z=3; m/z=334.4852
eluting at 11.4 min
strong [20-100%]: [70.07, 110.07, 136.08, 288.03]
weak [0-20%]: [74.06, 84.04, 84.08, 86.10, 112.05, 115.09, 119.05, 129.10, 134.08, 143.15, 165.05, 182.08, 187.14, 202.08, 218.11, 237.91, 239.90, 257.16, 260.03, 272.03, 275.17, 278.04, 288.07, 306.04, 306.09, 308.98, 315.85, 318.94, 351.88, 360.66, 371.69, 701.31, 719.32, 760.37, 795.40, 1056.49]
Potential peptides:
1. AAHTHSNTY, probability 90%
Modifications: none | Calculated mass: 1000.4363 Da | Mass error: -2.5 ppm | Share of listed intensity explained: 32% | Bonds covered: 2 of 8 | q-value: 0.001 | From protein: Adenomatous polyposis coli protein (APC, P25054) | Position in protein: 927-935 | Organism: Homo sapiens | Neutral mass: 1000.434 Da | Order taken from the database: A1-N7
Ions assigned:
y1 +Y: 182.08
b7: 719.32
b7-H2O: 701.31
a2: 115.09
imm. T: 74.06
imm. H: 110.07
imm. Y: 136.08

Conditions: This one is from Homo sapiens. Experimental condition: extract: MHC class I immunoprecipitated peptides. Prep note: protease digestion skipped. For these measurements the instrument was orbitrap.